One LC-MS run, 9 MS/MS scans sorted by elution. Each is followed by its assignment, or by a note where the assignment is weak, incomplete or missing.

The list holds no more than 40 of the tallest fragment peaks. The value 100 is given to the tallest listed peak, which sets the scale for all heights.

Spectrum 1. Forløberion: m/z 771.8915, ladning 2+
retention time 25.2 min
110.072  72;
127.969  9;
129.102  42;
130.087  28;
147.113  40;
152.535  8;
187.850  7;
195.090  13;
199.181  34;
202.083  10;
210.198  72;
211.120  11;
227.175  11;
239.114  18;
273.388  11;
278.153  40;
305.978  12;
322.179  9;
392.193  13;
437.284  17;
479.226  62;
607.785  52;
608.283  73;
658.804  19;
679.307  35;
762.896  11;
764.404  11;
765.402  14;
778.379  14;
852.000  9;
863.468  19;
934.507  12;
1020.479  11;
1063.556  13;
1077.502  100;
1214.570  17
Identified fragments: y1 +K at 147.113; y2 +M at 278.153; y3 +N at 392.193; y4 +S at 479.226; y6 +AE at 679.307; y7 +V at 778.379; y9 +NQ at 1020.479; y10 +G at 1077.502; y11 +H at 1214.570; y11++ at 607.785; b2 +LL at 227.175; b7 at 764.404; b8 +V at 863.468; b9 +A at 934.507; b10 +E at 1063.556; y1-H2O at 129.102; y1-NH3 at 130.087; a2 at 199.181; internal-SN at 202.083; internal-TH-CO at 211.120; internal-TH at 239.114; immonium H at 110.072; y11++ isotope at 608.283; b7 isotope at 765.402
Rank 1: LLTHGNQVAESNMK via the M+1 peak (confidence 99%)
Taxon: Clostridioides difficile

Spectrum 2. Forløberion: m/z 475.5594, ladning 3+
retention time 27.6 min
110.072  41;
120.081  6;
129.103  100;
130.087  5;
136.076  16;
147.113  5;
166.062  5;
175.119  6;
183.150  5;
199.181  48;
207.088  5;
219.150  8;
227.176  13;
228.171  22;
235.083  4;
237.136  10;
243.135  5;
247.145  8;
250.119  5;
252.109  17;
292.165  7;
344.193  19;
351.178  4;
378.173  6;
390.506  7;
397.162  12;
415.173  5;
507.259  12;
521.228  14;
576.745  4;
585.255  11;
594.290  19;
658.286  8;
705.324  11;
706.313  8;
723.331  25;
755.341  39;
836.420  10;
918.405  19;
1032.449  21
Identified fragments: y1 +R at 175.119; y3 +C[Carbamidomethyl]W at 521.228; y4 +H at 658.286; y5 +P at 755.341; y5++ at 378.173; y6 +Y at 918.405; y7 +N at 1032.449; y8++ +H at 585.255; y8+++ at 390.506; y8-NH3++ at 576.745; a1 at 129.103; a2 at 228.171; internal-VH at 237.136; internal-HN at 252.109; internal-VHN at 351.178; internal-HNY at 415.173; immonium H at 110.072; immonium Y at 136.076
Rank 1: [Carbamidomethyl]-VVHNYPHC[Carbamidomethyl]WR (confidence 65%) or VVH[Carbamidomethyl]NYPHC[Carbamidomethyl]WR (confidence 5%) or another sequence or form (confidence 30%)
Positional isomers that this scan does not fully resolve.

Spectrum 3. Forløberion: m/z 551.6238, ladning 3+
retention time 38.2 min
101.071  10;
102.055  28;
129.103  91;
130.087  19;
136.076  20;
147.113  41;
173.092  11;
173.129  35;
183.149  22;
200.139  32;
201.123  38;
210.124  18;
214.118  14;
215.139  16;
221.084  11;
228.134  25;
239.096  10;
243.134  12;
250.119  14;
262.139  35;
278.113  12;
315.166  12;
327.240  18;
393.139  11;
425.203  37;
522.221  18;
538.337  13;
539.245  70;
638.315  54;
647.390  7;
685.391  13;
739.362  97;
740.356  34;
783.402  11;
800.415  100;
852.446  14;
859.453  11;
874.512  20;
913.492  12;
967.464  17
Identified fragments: y1 +K at 147.113; y2 +D at 262.139; y3 +Y at 425.203; y4 +N at 539.245; y5 +V at 638.315; y6 +T at 739.362; y7 +I at 852.446; y8 +D at 967.464; b3 +KVV at 327.240; b6 +QTE at 685.391; b7 +D at 800.415; b8 +I at 913.492; y1-H2O at 129.103; y1-NH3 at 130.087; y4-NH3 at 522.221; b5-H2O at 538.337; internal-TV-CO at 173.129; internal-VQ-CO at 200.139; internal-TV at 201.123; internal-VN at 214.118; internal-IT at 215.139; internal-VQ at 228.134; internal-NY-CO at 250.119; internal-NY at 278.113; internal-TVN at 315.166; internal-NYD at 393.139; immonium Q at 101.071; immonium E at 102.055; immonium Y at 136.076
Rank 1: KVVQTEDITVNYDK via the M+1 peak (confidence 99%)
Taxon: Clostridioides difficile

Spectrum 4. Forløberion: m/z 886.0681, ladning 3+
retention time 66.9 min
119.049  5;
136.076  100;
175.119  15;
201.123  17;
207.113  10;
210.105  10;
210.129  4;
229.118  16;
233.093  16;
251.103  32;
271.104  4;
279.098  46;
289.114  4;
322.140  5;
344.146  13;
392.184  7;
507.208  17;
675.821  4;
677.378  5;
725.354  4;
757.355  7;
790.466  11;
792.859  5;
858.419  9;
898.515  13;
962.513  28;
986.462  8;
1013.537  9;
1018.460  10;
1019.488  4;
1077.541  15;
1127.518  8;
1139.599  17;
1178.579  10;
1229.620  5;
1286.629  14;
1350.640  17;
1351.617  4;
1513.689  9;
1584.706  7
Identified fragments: y1 +R at 175.119; y5 at 677.378; y6 +I at 790.466; y8 +GD at 962.513; y9 +N[Deamidated] at 1077.541; y10 +T at 1178.579; y12 +GD at 1350.640; y12++ at 675.821; y13 +Y at 1513.689; y13++ at 757.355; y14 +A at 1584.706; y14++ at 792.859; y18++ at 1018.460; b2 +YD at 279.098; b3 +L at 392.184; b4 +D at 507.208; y8-CH4SO at 898.515; y9-CH4SO at 1013.537; y11-CH4SO at 1229.620; y12-CH4SO at 1286.629; y13-CH4SO++ at 725.354; y18-CH4SO++ at 986.462; a2 at 251.103; internal-LS at 201.123; internal-DL at 229.118; internal-SNS-H2O at 271.104; internal-SNS at 289.114; internal-SYA at 322.140; internal-DLD at 344.146; immonium Y at 136.076
Rank 1: YDLDLSNSYAYGDTN[Deamidated]GDINM[Oxidation]LKR via the M+1 peak (confidence 90%)
Taxon: Clostridioides difficile

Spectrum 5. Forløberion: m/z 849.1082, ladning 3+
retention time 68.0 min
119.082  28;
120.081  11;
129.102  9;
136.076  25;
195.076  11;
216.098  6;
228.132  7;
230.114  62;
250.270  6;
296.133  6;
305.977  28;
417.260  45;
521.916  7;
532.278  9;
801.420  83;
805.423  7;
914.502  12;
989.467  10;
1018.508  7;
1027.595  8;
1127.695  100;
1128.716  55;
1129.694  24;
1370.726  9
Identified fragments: y4 at 417.260; y5 +D at 532.278; y8 +PTA at 801.420; y9 +L at 914.502; y10 +L at 1027.595; y13 +SQQ at 1370.726; b2 +TQ at 230.114
Rank 1: TQLSTVC[Carbamidomethyl]EGVVSQQLLPTADGKGR via the M+1 peak (confidence 90%)
Taxon: Clostridioides difficile

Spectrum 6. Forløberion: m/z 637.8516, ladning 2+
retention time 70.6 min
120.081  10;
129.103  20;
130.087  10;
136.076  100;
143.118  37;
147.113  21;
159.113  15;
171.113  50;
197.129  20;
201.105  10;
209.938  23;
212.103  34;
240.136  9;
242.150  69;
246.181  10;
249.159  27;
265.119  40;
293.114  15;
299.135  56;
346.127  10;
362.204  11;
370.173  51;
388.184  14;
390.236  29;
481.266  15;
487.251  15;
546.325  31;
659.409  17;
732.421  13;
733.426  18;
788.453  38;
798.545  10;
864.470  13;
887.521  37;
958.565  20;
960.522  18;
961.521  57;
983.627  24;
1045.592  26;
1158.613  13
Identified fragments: y1 +K at 147.113; y4 +TAA at 390.236; y6 +GV at 546.325; y7 +L at 659.409; y8 +E at 788.453; y9 +V at 887.521; y10 +A at 958.565; y11 +S at 1045.592; b4 at 388.184; b5 +V at 487.251; y1-H2O at 129.103; y1-NH3 at 130.087; b2-H2O at 212.103; b3-H2O at 299.135; b4-H2O at 370.173
Rank 1: [Carbamyl]-SVSAVELGVTAAK (confidence 90%)
Error: +0.7 ppm
Taxon: Clostridioides difficile

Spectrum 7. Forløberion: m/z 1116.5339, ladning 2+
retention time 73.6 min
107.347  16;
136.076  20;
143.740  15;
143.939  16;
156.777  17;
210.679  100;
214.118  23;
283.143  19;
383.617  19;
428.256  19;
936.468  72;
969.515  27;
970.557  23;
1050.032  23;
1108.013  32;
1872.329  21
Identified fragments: b2 +NV at 214.118; b10 at 936.468; immonium Y at 136.076
Rank 1: NVAYVAGGGFFPN[Deamidated]GGRENTFR via the M+1 peak (confidence 35%) or another sequence or form (confidence 65%)

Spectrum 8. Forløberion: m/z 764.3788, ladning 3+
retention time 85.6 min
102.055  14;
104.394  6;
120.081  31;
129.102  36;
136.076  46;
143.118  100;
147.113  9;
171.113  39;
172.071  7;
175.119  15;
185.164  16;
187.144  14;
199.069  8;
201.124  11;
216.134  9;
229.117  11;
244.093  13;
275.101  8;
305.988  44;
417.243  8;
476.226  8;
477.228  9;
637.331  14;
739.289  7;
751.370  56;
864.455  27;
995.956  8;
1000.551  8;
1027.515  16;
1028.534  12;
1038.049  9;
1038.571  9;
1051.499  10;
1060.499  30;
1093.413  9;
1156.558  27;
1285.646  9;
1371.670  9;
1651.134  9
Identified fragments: y1 +R at 175.119; y3 +IE at 417.243; y5 +GY at 637.331; y6 +N at 751.370; y7 +I at 864.455; y8 +Y at 1027.515; y9 +E at 1156.558; y11 +SK at 1371.670; b2 +AV at 171.113; y17-NH3++ at 1051.499; a2 at 143.118; internal-NG at 172.071; internal-LS at 201.124; internal-SK at 216.134; internal-VE at 229.117; internal-EN at 244.093; immonium E at 102.055; immonium F at 120.081; immonium Y at 136.076
Rank 1: AVENFEDLSKEYINGYIER via the M+2 peak (confidence 75%) or AVEN[Deamidated]FEDLSKEYINGYIER via the M+1 peak (confidence 20%)
A deamidated peptide is hard to tell from a heavier isotope of the unmodified one.
Taxon: Clostridioides difficile

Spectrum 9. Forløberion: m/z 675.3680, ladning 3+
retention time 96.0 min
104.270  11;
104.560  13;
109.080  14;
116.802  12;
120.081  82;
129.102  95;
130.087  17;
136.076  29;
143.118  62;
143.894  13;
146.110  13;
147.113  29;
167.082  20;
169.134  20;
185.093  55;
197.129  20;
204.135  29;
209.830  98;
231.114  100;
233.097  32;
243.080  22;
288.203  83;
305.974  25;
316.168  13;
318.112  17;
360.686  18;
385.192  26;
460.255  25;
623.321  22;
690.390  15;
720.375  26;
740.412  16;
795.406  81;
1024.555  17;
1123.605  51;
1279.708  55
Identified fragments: y1 +K at 147.113; y2 +G at 204.135; y7 at 795.406; y9 +TK at 1024.555; y10 +V at 1123.605; y12 +GV at 1279.708; y14++ +TV at 740.412; b3 +EMG at 318.112; y1-H2O at 129.102; y1-NH3 at 130.087; b2-H2O at 243.080; a2 at 233.097; internal-PFA at 316.168; immonium F at 120.081
Rank 1: EMGILTVGVVTKPFAFEGK via the M+1 peak (confidence 90%)
Taxon: Clostridioides difficile

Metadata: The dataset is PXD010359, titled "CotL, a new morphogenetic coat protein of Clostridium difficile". The biological material was derived from Clostridioides difficile 630. The study characterises CotL, a spore coat protein of Clostridioides difficile needed for assembly of the spore coat and exosporium. Shotgun proteomics of purified spores was used to identify spore proteins. Only one run, from strain 630 spores, is deposited here. Sample details: strain: 630; material: spores; extract: total spore proteins, urea 8 M. enzyme=trypsin. Peptides were fragmented with HCD and the spectra were recorded on Q Exactive HF.